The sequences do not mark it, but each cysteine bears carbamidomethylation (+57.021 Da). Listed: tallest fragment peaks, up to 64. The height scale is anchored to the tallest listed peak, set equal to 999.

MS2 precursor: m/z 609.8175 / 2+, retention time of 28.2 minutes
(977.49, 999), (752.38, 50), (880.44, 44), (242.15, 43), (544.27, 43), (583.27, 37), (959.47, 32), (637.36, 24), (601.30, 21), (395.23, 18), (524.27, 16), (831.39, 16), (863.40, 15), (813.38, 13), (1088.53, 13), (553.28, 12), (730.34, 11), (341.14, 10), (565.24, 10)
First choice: LQPQDLEFTK
Certainty: 0.99
Mods: none
Chemical formula: C55H87N13O18
Calculated mass: 1217.6292 Da
Precursor error: -7.2 ppm
Share of listed intensity explained: 95%
Protein's organism: Mus musculus
Neutral mass: 1217.620 Da
Order not fixed by the main ion series: D5-L6, F8-K10
Assignments:
b2	242.15
internal-PQD	341.14
y3	395.23
y4	524.27
y9-H2O++	544.27
y9++	553.28
internal-PQDLE	583.27
parent-NH3++	601.30
internal-PQDLEF	730.34
y6	752.38
y7	880.44
y8-H2O	959.47
y8	977.49
y9-NH3	1088.53

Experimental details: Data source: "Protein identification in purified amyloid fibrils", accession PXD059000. Species: Mus musculus. Sample details: health: AL amyloidosis; material: heart; extract: purified amyloid fibrils. The proteins underwent trypsin digestion. Mass spectrometer: timsTOF Pro 2.